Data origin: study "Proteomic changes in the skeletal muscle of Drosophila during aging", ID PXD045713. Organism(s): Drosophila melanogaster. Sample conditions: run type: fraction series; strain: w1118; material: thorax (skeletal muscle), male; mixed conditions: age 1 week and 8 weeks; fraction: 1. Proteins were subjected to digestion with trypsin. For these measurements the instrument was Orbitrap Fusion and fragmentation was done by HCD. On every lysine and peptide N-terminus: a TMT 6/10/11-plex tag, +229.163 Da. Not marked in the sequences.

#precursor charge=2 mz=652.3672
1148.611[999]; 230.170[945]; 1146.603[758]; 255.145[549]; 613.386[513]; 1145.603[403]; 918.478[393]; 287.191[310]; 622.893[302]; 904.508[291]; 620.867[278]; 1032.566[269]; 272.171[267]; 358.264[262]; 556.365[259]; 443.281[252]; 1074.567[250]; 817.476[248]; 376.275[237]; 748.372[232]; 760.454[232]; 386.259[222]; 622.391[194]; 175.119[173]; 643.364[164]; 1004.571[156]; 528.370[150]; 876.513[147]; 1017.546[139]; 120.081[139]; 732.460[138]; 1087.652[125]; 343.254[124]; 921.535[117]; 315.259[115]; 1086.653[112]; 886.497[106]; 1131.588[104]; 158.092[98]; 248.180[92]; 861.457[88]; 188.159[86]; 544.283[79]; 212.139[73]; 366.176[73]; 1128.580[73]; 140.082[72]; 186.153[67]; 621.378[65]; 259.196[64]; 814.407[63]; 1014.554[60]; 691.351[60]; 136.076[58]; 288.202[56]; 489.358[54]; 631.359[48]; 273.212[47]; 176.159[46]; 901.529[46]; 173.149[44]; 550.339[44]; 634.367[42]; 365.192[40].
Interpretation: GVGLGFGSQPR
Match probability: 0.99
Mods: only the fixed ones
Elemental formula: C55[13C]4H95N16[15N]O16
Bond coverage: 10 of 10
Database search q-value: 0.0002
Neutral mass: 1302.720 Da
Order not shown by the fragments: none
Peak assignments: 175.119 y1 +R; 272.171 y2 +P; 544.283 y5 +GSQ; 691.351 y6 +F; 748.372 y7 +G; 861.457 y8 +L; 918.478 y9 +G; 1017.546 y10 +V; 287.191 b1 +G; 386.259 b2 +V; 443.281 b3 +G; 556.365 b4 +L; 613.386 b5 +G; 760.454 b6 +F; 817.476 b7 +G; 904.508 b8 +S; 1032.566 b9 +Q; 158.092 y1-NH3; 255.145 y2-NH3; 366.176 y7-NH3^2+; 886.497 b8-H2O; 1014.554 b9-H2O; 259.196 a1; 358.264 a2; 528.370 a4; 732.460 a6; 876.513 a8; 1004.571 a9; 643.364 precursor-H2O^2+; 120.081 imm(F); 230.170 whole tag